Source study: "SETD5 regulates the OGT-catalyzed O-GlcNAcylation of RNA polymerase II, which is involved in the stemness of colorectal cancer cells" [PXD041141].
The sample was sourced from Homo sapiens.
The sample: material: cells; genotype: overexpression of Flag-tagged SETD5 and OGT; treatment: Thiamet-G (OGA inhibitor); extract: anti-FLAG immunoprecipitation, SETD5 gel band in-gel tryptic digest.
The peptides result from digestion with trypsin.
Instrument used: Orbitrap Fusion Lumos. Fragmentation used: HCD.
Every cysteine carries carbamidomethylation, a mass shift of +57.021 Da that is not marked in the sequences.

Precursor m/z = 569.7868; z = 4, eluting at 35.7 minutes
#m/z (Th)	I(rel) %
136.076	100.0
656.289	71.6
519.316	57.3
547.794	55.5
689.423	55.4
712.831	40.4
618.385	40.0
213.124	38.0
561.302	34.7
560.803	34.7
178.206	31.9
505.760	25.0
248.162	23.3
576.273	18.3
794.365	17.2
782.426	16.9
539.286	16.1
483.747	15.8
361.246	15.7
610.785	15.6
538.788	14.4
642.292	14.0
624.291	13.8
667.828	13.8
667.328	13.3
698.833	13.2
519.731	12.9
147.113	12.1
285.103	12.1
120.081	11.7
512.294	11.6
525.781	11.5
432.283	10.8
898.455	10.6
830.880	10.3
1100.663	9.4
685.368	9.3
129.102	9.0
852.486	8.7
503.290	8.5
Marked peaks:
y(1)	147.113
y(2)	248.162
y(3)	361.246
y(4)	432.283
y(5)	519.316
y(6)	618.385
y(7)	689.423
y(8)	852.486
b(2)	285.103
b(9)^2+	519.731
b(10)^2+	576.273
b(11)^2+	656.289
b(12)^2+	712.831
b(13)^2+	794.365
y(1)-H2O	129.102
immonium Y	136.076
First choice: HM(+15.99)IADGM(+15.99)IHLCIYAVSAITK
Confidence: 0.99
Runners-up: none found
Elemental formula: C99H162N26O29S3; Mass error: +0.8 ppm; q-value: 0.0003; Protein match: Histone-lysine N-methyltransferase SETD5 (SETD5, Q9C0A6); Protein positions: 362-381; Organism: Homo sapiens; Measured neutral mass: 2275.118 Da; Stretches of unproven order: H1-M2, I3-H9